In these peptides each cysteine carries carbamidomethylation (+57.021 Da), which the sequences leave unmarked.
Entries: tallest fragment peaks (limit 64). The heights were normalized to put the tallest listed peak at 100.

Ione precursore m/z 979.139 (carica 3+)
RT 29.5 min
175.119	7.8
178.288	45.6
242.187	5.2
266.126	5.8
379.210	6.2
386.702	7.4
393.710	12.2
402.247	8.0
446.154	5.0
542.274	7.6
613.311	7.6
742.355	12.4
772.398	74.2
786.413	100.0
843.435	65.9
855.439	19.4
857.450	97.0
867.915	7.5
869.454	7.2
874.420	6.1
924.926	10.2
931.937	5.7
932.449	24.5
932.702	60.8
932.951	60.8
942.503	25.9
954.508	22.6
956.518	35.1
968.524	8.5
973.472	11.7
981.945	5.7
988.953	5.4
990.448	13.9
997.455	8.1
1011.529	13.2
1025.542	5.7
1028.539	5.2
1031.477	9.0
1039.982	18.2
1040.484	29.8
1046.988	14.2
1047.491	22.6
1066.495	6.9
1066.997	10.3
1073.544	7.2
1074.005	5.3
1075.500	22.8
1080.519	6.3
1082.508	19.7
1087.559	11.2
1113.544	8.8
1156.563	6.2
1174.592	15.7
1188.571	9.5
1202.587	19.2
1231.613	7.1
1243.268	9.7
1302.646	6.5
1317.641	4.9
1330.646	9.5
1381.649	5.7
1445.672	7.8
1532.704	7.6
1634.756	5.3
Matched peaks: 786.413 (y_8), 857.450 (y_9), 956.518 (y_10), 1040.484 (b_21²⁺ iso1), 1075.500 (b_22²⁺), 954.508 (b_9), 855.439 (b_8), 1202.587 (y_12), 1039.982 (b_21²⁺), 1174.592 (b_11), 990.448 (b_20²⁺), 1011.529 (b_10), 742.355 (b_7), 393.710 (y_8²⁺), 1087.559 (y_11), 1066.997 (b_22-H2O²⁺ iso1), 924.926 (b_19²⁺), 1188.571 (y_25-H2O²⁺), 1330.646 (y_14), 402.247 (y_4), 175.119 (y_1), 1445.672 (y_15), 542.274 (b_5), 613.311 (b_6), 1532.704 (y_16), 1231.613 (b_12), 1066.495 (b_22-H2O²⁺), 1302.646 (b_13), 379.210 (b_4), 266.126 (b_3)
Sequence: GAHIYAEIVGYGATSDGADMVAPSGE[+14.0157]GAVR
Reliability: more likely than not
Not ruled out: GAHIYAEIVGYGATSDGAD[+14.0157]MVAPSGEGAVR (less likely)
The peaks do not settle the modification site.

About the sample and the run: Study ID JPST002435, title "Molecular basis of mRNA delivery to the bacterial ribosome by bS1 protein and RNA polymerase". Organism: Escherichia coli. Recorded for this sample: fraction: peptide SEC fraction 6. Digestion enzyme: trypsin. How were the spectra acquired? On Orbitrap Fusion Lumos, using HCD.